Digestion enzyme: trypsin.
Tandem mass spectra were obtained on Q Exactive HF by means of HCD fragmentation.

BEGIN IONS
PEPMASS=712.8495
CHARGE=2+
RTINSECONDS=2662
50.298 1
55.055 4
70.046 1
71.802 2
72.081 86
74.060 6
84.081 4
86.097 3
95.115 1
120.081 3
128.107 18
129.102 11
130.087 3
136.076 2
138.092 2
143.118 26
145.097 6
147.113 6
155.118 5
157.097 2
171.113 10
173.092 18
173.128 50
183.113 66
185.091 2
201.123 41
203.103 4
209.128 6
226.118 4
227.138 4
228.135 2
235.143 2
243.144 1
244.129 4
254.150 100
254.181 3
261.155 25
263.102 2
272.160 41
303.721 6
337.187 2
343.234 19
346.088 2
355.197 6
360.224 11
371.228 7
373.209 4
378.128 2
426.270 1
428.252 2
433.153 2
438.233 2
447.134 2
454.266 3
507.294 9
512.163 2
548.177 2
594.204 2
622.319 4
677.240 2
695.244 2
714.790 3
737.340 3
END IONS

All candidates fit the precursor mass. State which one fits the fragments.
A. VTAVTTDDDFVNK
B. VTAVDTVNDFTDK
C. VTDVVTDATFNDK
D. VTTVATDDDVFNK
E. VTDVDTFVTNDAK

Answer: A
Tally of matched b and y ions: 9 for A, 4 for B, 2 for C, 6 for D and 2 for E.

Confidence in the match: near certain
Annotated peaks: y1 147.113; y2 261.155; y3 360.224; y4 507.294; y5 622.319; y6 737.340; b2 201.123; b3 272.160; b4 371.228; y1-H2O 129.102; y1-NH3 130.087; y2-H2O 243.144; y2-NH3 244.129; b2-H2O 183.113; b3-H2O 254.150; b5-H2O 454.266; a2 173.128; a4 343.234; internal-AV-CO 143.118; internal-TA-CO 145.097; internal-AV 171.113; internal-TA 173.092; internal-TT-H2O 185.091; internal-TT 203.103; internal-DF 263.102; internal-DDD 346.088; internal-TAVT 373.209; internal-DDF 378.128; internal-TTDD 433.153; internal-TDDD 447.134; imm. V 72.081; imm. T 74.060; imm. K-NH3 84.081; imm. F 120.081